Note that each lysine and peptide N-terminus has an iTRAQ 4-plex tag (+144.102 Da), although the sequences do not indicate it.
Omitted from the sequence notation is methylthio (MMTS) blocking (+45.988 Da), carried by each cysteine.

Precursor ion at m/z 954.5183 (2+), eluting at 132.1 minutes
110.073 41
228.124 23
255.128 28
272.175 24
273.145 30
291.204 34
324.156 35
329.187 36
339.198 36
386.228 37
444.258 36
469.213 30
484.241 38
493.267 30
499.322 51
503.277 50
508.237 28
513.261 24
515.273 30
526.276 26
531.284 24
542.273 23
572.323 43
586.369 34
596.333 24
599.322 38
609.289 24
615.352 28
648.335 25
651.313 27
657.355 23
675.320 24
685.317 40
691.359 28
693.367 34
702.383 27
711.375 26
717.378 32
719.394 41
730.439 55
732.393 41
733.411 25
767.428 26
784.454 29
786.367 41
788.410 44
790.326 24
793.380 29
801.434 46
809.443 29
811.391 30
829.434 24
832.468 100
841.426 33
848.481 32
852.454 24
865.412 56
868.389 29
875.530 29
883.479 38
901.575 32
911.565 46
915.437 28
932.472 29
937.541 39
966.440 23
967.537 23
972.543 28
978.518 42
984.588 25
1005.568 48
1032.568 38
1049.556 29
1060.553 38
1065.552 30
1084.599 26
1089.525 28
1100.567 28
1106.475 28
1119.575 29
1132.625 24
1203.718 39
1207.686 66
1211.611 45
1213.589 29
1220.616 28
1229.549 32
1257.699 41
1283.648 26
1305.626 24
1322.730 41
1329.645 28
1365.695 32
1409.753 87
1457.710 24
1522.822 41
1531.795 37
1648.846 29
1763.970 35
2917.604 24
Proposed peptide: LQISDSALQVLNGLHR (0.90)
Formula: C80[13C]3H142N25[15N]O25
Theoretical neutral mass: 1907.0710 Da
Precursor error: -25.7 ppm
Matched intensity: 11%
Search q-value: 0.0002
Stretches of unproven order: L1-Q2, S6-L8, Q9-L11, N12-R16
Fragment assignments:
y13: 1409.753
y11: 1207.686
y12: 1322.730
y14: 1522.822
immonium H: 110.073
b4: 586.369
b8: 972.543
y5: 596.333

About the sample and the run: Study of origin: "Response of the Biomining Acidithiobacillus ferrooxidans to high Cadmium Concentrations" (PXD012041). The material is from Acidithiobacillus ferrooxidans ATCC 53993. Experimental condition: strain: ATCC 53993; material: cells; itraq mix: control (114), adapted to 100 mM CdSO4 (115), 60 min shock in 75 mM CdSO4 (116). Protease used: trypsin. Instrument = TripleTOF 5600.